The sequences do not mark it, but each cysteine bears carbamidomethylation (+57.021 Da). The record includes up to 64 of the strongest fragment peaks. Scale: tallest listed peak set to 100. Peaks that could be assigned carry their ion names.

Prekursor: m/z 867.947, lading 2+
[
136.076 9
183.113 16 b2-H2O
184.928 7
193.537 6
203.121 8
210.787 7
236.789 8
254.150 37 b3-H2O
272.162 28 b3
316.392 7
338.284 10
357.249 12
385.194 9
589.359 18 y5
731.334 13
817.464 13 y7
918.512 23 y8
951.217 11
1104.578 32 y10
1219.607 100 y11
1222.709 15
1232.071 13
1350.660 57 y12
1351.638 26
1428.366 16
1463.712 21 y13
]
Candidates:
- LSALMDGETLDSELLK | good, 90%
Modifications: none
Elemental formula: C74H127N17O28S
Calculated mass: 1733.8757 Da
Intensity explained: 66%
Bonds covered: 7 of 15
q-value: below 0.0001
Stretches of unproven order: L1-A3, G7-E8, L10-D11, S12-K16

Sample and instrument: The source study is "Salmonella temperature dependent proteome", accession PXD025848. The sample comes from Salmonella enterica subsp. enterica serovar Typhimurium str. 14028S. The study examines how Salmonella Typhimurium adapts its proteome to growth outside the host, combining nutrient-rich (LB) or minimal (PCN) medium with growth temperatures from 8 °C to 37 °C. Whole-cell lysates of wild-type cultures at late-log phase were analysed by label-free quantification, with three biological replicates per condition. Each lower temperature was compared with 37 °C in the same medium. Experimental condition: strain: 14028s (NCTC 12023); genotype: wild type; material: whole cell lysate; treatment: growth temperature 20 °C; medium: LB medium. Peptides were produced with trypsin as the protease. Acquisition instrument: Q Exactive.